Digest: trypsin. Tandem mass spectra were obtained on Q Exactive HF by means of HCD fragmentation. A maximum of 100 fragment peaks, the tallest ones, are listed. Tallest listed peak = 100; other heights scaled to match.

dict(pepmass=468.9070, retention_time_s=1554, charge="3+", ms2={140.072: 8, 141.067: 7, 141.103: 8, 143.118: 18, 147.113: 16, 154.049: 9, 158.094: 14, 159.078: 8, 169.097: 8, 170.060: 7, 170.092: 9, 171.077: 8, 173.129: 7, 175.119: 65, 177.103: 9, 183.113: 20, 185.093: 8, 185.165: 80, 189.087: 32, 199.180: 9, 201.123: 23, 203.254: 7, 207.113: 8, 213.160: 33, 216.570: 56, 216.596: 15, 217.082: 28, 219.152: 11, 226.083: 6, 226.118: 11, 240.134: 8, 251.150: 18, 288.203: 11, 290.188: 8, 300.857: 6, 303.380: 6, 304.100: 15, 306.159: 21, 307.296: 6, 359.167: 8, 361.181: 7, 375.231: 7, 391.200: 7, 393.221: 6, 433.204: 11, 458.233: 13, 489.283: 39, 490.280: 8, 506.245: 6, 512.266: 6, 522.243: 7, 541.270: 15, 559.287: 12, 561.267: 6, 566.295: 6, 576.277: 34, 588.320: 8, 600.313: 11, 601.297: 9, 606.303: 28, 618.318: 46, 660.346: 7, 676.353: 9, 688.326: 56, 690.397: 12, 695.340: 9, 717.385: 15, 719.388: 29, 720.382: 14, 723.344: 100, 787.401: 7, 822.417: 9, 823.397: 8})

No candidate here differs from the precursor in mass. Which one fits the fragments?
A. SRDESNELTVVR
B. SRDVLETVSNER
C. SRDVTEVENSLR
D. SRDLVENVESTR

C = SRDVTEVENSLR. Ion types: b and y; matched: 2 for A, 3 for B, 11 for C and 2 for D.

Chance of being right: 99%
Assignments: 158.094 y(1)-NH3; 175.119 y(1); 288.203 y(2); 359.167 b(3); 375.231 y(3); 458.233 b(4); 489.283 y(4); 541.270 b(5)-H2O; 559.287 b(5); 600.313 y(5)-H2O; 601.297 y(5)-NH3; 618.318 y(5); 688.326 b(6); 717.385 y(6); 787.401 b(7)